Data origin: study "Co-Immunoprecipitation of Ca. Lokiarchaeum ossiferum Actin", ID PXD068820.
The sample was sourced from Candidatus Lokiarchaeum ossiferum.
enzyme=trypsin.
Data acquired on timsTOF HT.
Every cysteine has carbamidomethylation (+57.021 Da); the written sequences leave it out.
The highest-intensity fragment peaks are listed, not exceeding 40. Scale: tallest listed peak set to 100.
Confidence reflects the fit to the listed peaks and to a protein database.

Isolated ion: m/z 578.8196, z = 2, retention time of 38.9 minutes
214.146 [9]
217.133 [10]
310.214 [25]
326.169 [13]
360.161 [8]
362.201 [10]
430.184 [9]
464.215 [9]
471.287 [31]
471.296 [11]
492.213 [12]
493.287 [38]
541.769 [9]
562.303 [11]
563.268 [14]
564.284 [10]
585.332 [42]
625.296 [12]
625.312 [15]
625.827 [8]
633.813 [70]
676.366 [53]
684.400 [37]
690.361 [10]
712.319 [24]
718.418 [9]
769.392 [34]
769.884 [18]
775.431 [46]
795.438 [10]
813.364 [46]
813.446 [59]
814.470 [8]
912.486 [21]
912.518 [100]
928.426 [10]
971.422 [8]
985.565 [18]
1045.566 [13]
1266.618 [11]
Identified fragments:
471.296 → y4
585.332 → y5
684.400 → y6
813.446 → y7
912.518 → y8
795.438 → y7-H2O
217.133 → a2
360.161 → internal MVE
Best hit: LMVEVNPINK - 0.99
Modifications: none | Theoretical neutral mass: 1155.6322 Da | Explained intensity: 31% | Protein match: Uncharacterized protein (NEF87_004036, A0ABY6HWJ0) | Position in protein: 40-49 | Measured neutral mass: 1155.625 Da